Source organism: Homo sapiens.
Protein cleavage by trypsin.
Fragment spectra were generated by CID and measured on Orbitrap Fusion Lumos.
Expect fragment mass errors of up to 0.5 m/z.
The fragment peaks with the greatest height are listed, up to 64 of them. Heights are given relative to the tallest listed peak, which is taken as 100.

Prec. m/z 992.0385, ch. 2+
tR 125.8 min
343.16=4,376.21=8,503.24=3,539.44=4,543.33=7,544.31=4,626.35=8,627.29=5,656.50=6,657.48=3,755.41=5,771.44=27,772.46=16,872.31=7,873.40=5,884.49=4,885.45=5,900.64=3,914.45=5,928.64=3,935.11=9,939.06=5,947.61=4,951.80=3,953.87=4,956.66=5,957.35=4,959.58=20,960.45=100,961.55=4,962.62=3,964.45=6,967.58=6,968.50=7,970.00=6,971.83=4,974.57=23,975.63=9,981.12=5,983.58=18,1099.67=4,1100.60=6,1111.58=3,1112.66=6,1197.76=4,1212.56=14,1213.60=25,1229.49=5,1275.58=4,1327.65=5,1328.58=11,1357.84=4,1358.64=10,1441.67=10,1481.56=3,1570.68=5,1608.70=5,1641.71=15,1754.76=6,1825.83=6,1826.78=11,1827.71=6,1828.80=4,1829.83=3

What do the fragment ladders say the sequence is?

The precursor m/z of 992.0385 at charge 2+ translates to a neutral mass of 1982.062 Da.

Beginning at water plus a proton (19.018), read the y ions from the C-terminus:
y1 376.21: +357.19 = K(+229.16)
y2 539.44: +163.23 = Y
y3 626.35: +86.91 = S
y4 755.41: +129.06 = E
y5 884.49: +129.08 = E
y7 1111.58: +227.09 = a gap that fits A + R, or L/I + N, or Q + V (order open)
y8 1212.56: +100.98 = T
y9 1327.65: +115.09 = D
Delta mass, final y ion to intact peptide (MH+): 655.42 = a gap, left open

We read the b series from the N-terminus, starting from a proton (1.007):
b1 343.16: +342.15 = L/I with the terminal +229.16
b3 543.33: +200.17 = a gap that fits A + E, or L/I + S, or T + V (order open)
b4 656.50: +113.17 = L/I
b5 771.44: +114.94 = D
b6 872.31: +100.87 = T
b8 1099.67: +227.36 = a gap that fits A + R, or L/I + N, or Q + V (order open)

The steps fix (tmt)-L{200.17}LDT{227.36}EESYK(tmt), where a mass stands for residues that they leave open. Leu and Ile weigh the same, so both are written L.

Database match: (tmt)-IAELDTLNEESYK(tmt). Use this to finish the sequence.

AE accounts for the 200.17 gap (calc. 200.080).
LN accounts for the 227.36 gap (calc. 227.127).
Total: 1982.061 Da calculated, 1982.062 Da from the precursor.

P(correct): 99%
Ions assigned:
* 343.16 = b1
* 376.21 = y1
* 539.44 = y2
* 543.33 = b3
* 626.35 = y3
* 656.50 = b4
* 657.48 = b4 isotope
* 755.41 = y4
* 771.44 = b5
* 772.46 = b5 isotope
* 872.31 = b6
* 873.40 = b6 isotope
* 884.49 = y5
* 967.58 = b7-18
* 968.50 = b7-17
* 1099.67 = b8
* 1111.58 = y7
* 1212.56 = y8
* 1327.65 = y9